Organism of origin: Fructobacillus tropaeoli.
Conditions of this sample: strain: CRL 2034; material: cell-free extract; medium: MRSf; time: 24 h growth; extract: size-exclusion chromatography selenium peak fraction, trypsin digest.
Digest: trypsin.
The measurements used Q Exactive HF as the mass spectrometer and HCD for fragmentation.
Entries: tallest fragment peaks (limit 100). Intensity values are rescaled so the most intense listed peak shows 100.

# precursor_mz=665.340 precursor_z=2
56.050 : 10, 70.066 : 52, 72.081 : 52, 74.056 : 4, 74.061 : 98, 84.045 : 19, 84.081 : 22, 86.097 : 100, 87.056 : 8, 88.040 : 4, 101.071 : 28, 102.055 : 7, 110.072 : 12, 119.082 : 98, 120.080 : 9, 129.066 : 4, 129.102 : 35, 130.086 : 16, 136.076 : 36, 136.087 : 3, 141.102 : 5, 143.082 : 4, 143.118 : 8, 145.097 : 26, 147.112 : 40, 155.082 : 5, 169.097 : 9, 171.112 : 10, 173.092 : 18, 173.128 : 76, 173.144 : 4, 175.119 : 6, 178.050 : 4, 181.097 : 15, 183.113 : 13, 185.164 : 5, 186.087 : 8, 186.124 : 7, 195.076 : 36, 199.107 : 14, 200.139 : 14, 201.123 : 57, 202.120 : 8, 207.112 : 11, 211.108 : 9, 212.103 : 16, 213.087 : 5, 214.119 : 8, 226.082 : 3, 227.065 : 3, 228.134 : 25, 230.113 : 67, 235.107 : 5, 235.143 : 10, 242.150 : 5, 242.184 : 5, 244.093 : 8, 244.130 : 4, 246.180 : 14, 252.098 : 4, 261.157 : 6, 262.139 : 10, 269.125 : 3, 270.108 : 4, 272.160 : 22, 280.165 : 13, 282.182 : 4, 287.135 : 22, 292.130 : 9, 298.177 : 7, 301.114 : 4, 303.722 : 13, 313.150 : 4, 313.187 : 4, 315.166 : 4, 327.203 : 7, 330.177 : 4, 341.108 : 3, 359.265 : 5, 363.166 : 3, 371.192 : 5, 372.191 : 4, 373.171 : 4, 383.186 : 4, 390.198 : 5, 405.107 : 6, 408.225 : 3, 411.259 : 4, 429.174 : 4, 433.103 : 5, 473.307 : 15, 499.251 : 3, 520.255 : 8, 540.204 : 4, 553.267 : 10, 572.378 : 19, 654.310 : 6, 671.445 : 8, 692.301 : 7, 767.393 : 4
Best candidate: SLAYQLTYQDK [99%]
Formula: C60H92N14O20
Calculated mass: 1328.6612 Da
Explained intensity: 41%
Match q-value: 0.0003
Protein match: Phenylalanine--tRNA ligase beta subunit (pheT, A0A3F3H4E8)
Species: Fructobacillus tropaeoli
Precursor neutral mass: 1328.665 Da
Order not fixed by the main ion series: S1-L2, Y4-Q5
Annotation: 86.10 Imm-L/I, 74.06 Imm-T, 173.13 a2+, 201.12 b2+, 147.11 y1+, 136.08 Imm-Y, 129.10 y1-H2O+, 101.07 Imm-Q, 84.08 Imm-K-NH3, 272.16 b3+, 84.05 Imm-Q-NH3, 130.09 y1-NH3+, 183.11 b2-H2O+, 262.14 y2+, 553.27 y4+, 654.31 y5+, 390.20 y3+, 767.39 y6+, 372.19 y3-H2O+, 244.13 y2-H2O+, 88.04 Imm-D, 373.17 y3-NH3+, 363.17 AYQ internal